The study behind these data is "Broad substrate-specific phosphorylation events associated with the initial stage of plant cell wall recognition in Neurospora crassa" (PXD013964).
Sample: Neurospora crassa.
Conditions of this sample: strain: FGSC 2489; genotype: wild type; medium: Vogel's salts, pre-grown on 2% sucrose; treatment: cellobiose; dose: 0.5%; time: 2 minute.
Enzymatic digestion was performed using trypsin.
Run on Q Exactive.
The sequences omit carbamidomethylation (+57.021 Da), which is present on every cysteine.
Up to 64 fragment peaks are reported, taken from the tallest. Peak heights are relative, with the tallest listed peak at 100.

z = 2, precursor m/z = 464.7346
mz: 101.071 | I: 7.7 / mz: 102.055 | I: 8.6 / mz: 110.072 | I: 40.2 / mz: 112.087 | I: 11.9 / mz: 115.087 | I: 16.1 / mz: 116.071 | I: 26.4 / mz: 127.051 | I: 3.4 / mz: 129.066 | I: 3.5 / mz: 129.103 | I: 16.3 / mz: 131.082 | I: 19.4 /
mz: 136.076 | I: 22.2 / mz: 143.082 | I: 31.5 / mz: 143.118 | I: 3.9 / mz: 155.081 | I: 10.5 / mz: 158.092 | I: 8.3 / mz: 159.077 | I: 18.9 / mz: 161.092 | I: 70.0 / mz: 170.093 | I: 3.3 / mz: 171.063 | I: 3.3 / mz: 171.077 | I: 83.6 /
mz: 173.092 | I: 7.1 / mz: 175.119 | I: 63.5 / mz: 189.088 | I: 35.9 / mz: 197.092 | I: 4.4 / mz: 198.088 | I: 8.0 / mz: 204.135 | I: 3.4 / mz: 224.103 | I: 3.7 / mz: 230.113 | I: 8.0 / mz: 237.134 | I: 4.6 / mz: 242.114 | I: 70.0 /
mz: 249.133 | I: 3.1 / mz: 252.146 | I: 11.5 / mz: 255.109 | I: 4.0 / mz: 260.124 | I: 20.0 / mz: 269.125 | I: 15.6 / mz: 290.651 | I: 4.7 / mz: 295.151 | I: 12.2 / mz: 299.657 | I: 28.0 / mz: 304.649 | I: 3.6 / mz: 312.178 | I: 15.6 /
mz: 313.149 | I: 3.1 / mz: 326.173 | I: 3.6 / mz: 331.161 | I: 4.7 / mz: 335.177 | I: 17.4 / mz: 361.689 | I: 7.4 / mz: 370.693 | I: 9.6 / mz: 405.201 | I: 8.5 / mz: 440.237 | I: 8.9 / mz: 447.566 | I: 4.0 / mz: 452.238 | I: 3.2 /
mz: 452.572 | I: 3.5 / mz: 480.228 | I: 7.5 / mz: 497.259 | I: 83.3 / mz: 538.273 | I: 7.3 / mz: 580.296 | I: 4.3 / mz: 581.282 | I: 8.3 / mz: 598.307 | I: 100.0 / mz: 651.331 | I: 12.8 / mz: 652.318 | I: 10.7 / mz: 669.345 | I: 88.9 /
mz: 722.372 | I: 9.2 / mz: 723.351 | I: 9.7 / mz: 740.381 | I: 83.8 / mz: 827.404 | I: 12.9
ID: TSAATGQHR
Confidence in the match: 99%
PTMs: none; Precursor error: +2.6 ppm; Intensity explained: 86%; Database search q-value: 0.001; Protein: Woronin body major protein (hex-1, P87252); Protein's organism: Neurospora crassa; Neutral mass: 927.455 Da; Residues whose order the peaks leave open: T1-S2
Peak annotations:
y1: 175.119
y2: 312.178
y3: 440.237
y4: 497.259
y4(2+): 249.133
y5: 598.307
y5(2+): 299.657
y6: 669.345
y6(2+): 335.177
y7: 740.381
y7(2+): 370.693
b2: 189.088
b3: 260.124
b4: 331.161
y1-NH3: 158.092
y2-NH3: 295.151
y4-NH3: 480.228
y5-H2O: 580.296
y5-NH3: 581.282
y5-H2O(2+): 290.651
y6-H2O: 651.331
y6-NH3: 652.318
y6-H2O(2+): 326.173
y7-H2O: 722.372
y7-NH3: 723.351
y7-H2O(2+): 361.689
y8-H2O(2+): 405.201
b2-H2O: 171.077
b3-H2O: 242.114
b4-H2O: 313.149
a2: 161.092
int. AA-CO: 115.087
int. SA-CO: 131.082
int. AA: 143.082
int. AT-H2O: 155.081
int. SA: 159.077
int. AT: 173.092
int. SAA: 230.113
imm Q: 101.071
imm H: 110.072
imm R-NH3: 112.087